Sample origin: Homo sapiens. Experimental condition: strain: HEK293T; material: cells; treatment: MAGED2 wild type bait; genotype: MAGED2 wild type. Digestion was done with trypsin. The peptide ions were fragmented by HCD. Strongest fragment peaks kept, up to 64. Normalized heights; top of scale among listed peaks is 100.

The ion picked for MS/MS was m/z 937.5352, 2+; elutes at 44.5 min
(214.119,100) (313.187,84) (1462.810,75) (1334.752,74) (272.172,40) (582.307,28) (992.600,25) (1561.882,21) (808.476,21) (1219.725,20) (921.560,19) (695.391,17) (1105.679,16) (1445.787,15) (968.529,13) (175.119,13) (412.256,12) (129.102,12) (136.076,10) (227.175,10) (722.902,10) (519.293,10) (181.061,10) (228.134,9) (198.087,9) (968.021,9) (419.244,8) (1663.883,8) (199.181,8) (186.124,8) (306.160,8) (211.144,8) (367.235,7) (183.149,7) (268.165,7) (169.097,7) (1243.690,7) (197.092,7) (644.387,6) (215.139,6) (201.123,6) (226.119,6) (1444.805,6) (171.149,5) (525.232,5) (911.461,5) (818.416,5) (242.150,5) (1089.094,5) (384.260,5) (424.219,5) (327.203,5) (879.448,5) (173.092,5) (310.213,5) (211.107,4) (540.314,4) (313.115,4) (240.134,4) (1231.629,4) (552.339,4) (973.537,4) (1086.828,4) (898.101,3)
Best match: VNVVQN[+0.9840]NLALLIYLMR (98%)
Modifications: deamidation on N6
Chemical formula: C85H144N22O23S
Calculated monoisotopic mass: 1873.0495 Da
Error: +3.4 ppm
Intensity explained: 69%
Precursor neutral mass: 1873.056 Da
Assigned peaks: y1 175.119, y2 306.160, y3 419.244, y4 582.307, y5 695.391, y6 808.476, y7 921.560, y8 992.600, y9 1105.679, y10 1219.725, y11 1334.752, y12 1462.810, y13 1561.882, b2 214.119, b3 313.187, b4 412.256, b5 540.314, y12-NH3 1445.787, b2-NH3 197.092, a2 186.124, a4 384.260, internal LL-CO 199.181, internal LL 227.175, internal VQ 228.134, internal VVQ 327.203, imm. Y 136.076